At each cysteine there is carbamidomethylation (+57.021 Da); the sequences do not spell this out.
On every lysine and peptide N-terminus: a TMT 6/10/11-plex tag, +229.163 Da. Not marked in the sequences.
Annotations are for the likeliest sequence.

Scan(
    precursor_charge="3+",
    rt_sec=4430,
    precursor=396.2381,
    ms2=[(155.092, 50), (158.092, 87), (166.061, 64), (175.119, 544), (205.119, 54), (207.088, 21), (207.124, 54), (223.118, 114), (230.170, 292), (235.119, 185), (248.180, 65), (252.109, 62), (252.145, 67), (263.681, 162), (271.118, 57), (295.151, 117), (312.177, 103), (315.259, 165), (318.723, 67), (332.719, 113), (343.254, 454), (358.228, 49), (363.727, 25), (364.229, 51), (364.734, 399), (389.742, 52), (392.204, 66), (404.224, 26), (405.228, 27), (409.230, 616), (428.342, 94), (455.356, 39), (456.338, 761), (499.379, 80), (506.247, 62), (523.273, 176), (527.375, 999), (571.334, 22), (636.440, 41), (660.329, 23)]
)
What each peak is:
y1-NH3 158.09
y1 175.12
y3++ 205.12
int. PH-CO 207.12
intact tag 230.17
int. PH 235.12
int. HN 252.11
y2-NH3 295.15
y2 312.18
a1 315.26
b4++ 332.72
b1 343.25
b5++ 389.74
y3-NH3 392.20
y3 409.23
a2 428.34
b2 456.34
a3 499.38
y4-NH3 506.25
y4 523.27
b3 527.38
y5 660.33
Proposed sequence: LLAHNPHR [99%]
Modified residues: only the fixed ones | Chemical formula: C50[13C]4H88N17[15N]O12 | Calculated monoisotopic mass: 1185.6934 Da | Intensity explained: 79% | Bonds covered: 7 of 7 | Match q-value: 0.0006 | Measured neutral mass: 1185.692 Da | Residues whose order the peaks leave open: none

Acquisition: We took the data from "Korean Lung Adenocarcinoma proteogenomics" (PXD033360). The sample was sourced from Homo sapiens. The sample: material: lung tissue; clinical group: never-smoker lung adenocarcinoma without EGFR or ALK alteration; extract: tryptic peptides, high-pH reversed-phase fraction, global proteome; fraction: 15. The protein sample was treated with trypsin for digestion. Acquisition details: instrument Q Exactive, fragmentation HCD.